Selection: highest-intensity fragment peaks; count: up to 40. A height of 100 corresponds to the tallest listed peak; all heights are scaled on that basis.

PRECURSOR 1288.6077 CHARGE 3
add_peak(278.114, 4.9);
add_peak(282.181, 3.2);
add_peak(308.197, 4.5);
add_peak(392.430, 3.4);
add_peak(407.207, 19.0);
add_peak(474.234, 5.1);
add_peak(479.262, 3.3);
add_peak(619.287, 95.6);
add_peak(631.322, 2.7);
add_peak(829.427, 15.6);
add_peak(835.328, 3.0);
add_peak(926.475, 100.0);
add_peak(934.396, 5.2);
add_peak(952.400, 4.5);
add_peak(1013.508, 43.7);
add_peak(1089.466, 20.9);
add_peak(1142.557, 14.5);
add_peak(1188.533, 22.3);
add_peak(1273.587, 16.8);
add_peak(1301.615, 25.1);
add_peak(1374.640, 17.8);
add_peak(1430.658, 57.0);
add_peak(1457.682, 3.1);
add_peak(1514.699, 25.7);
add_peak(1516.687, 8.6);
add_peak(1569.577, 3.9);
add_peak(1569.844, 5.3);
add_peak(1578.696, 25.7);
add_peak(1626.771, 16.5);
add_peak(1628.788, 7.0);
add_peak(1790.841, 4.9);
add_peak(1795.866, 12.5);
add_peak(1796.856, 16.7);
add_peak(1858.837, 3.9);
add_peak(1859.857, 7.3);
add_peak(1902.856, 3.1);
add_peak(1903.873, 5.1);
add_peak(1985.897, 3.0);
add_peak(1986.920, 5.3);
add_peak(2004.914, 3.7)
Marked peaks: y8 926.48, y5 619.29, b12 1430.66, y9 1013.51, y14 1578.70, y14-CH4SO 1514.70, b11 1301.62, b10 1188.53, b9 1089.47, y3 407.21, y12 1374.64, y11 1273.59, y17-CH4SO isotope 1796.86, b14 1626.77, y7 829.43, y10 1142.56, y17-CH4SO 1795.87, y17 1859.86, b17-H2O 1986.92, b8-H2O 934.40, int. PVYN 474.23, b16 1903.87, int. YN 278.11, int. PPI 308.20, b8 952.40, b17 2004.91, int. HVIE 479.26, int. PAI 282.18, y13-CH4SO 1457.68, b7-H2O 835.33
Suggested sequence: DTDC(cam)ITFVHVIEPVYNTPAIGM(ox)TMESPPIPDMTR, firm
PTMs: carbamidomethylation on C4 and oxidation on M22
Chemical formula: C168H263N41O55S4
Calculated monoisotopic mass: 3862.7926 Da
Mass error: +2.2 ppm
Bonds covered: 17 of 33
From protein: Putative universal stress protein (G4VIW9)
Organism: Schistosoma mansoni
Neutral mass: 3862.801 Da
Order taken from the database: D1-V8, P13-V14, Y15-N16, P18-I20, G21-M22, P28-I29, P30-D31, M32-R34

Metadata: The biological material was derived from Schistosoma mansoni. Sample conditions: material: esophageal fragment; time: adult, 45 days after mouse infection. Proteolysis was carried out with trypsin.